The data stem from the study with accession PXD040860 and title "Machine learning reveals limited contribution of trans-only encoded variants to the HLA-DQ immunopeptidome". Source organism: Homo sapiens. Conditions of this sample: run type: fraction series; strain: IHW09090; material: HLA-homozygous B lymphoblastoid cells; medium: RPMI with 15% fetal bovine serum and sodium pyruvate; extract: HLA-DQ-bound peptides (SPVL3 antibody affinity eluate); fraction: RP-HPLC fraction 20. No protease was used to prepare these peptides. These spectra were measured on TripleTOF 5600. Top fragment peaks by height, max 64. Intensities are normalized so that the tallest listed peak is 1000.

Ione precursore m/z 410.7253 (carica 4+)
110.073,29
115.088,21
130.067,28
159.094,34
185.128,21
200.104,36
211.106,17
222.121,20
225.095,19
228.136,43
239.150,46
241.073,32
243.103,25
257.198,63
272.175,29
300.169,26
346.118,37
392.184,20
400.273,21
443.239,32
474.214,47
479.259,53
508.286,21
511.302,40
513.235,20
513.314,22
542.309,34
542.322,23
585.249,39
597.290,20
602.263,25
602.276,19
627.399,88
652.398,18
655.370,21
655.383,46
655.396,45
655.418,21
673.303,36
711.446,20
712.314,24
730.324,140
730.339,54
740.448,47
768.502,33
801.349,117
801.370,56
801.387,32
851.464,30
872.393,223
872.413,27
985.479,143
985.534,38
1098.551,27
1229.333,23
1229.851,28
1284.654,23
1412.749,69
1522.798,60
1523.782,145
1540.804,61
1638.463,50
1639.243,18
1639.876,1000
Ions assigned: 346.118: y_3, 474.214: y_4, 602.276: y_5, 673.303: y_6, 730.324: y_7, 801.370: y_8, 872.413: y_9, 985.479: y_10, 1098.551: y_11, 1284.654: y_12, 1412.749: y_13, 1540.804: y_14, 228.136: b_2, 542.309: b_4, 655.396: b_5, 225.095: y_2-H2O, 585.249: y_5-NH3, 712.314: y_7-H2O, 392.184: y_8-H2O^2, 1522.798: y_14-H2O, 1523.782: y_14-NH3, 211.106: b_2-NH3, 511.302: b_10-NH3^2, 627.399: a_5, 1639.876: precursor, 200.104: int. AAG, 443.239: int. QKW, 110.073: imm. H, 159.094: imm. W
Best hit: VQKWLLAAGAQKCHS (confidence 99%)
Molecular formula: C73H118N22O19S; Theoretical neutral mass: 1638.8664 Da; Mass error: +3.4 ppm; From protein: Tripeptidyl-peptidase 1 (TPP1, O14773); Species: Homo sapiens; Observed mass: 1638.872 Da; Order not shown by the fragments: C13-S15